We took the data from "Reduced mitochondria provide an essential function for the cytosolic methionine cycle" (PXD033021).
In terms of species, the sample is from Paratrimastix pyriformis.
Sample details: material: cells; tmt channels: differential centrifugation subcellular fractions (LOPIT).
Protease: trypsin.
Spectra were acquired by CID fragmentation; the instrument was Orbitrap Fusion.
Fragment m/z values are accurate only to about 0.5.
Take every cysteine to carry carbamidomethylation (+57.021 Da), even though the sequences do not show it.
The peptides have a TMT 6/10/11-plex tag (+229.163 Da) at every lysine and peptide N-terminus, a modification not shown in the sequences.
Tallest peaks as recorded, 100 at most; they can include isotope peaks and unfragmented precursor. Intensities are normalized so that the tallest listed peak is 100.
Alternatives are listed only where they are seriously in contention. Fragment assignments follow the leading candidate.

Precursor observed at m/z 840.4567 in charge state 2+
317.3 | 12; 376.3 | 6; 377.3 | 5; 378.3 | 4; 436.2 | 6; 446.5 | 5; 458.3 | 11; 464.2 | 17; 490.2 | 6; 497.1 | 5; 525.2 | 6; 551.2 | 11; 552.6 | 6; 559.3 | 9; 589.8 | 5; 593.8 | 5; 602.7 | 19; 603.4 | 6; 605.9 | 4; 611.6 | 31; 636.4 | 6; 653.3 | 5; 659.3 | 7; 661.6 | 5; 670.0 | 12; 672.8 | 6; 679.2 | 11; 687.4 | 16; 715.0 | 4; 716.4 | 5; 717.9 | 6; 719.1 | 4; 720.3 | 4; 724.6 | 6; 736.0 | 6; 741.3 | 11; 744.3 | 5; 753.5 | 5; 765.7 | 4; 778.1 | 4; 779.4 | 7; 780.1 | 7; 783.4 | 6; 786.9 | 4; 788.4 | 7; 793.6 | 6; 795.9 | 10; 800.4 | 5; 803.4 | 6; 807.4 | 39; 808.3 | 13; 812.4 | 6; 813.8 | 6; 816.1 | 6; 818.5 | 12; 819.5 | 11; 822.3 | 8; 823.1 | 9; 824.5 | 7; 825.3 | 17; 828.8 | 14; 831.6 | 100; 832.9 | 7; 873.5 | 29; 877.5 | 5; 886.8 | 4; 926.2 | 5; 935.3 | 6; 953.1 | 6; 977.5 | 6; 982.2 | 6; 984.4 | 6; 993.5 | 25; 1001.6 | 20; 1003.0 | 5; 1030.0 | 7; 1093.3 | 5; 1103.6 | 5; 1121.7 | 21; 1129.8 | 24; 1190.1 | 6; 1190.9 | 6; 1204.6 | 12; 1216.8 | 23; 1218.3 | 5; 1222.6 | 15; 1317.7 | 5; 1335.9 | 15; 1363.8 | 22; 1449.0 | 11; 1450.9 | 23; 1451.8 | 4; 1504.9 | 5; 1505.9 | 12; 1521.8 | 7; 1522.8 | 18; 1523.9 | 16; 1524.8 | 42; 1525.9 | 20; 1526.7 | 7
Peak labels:
831.6,precursor-H2O++
807.4,b5+
873.5,y7+
993.5,b6+
1129.8,y9+
1216.8,y10+
1363.8,y11+
1121.7,b7+
1001.6,y8+
464.2,b2+
687.4,y6+
1222.6,b8+
1335.9,b9+
808.3,b5+ 13C
1204.6,b8-H2O+
1505.9,b11+
317.3,b1+
1449.0,b10+
679.2,b4+
458.3,y4+
551.2,b3+
559.3,y5+
779.4,a5+
436.2,a2+
1317.7,b9-H2O+
1103.6,b7-H2O+
ID: SFSQQWQTLLGR
Estimated probability: 0.99
Molecular formula: C73[13C]4H119N20[15N]O21 | Precursor error: -0.3 ppm | Share of listed intensity explained: 45% | Backbone bonds with an ion: 11 of 11 | Protein match: Transcription initiation factor TFIID subunit 12 (PAPYR_9795, A0ABQ8UBR0) | Location: 77-88 | Species: Paratrimastix pyriformis | Neutral mass: 1678.899 Da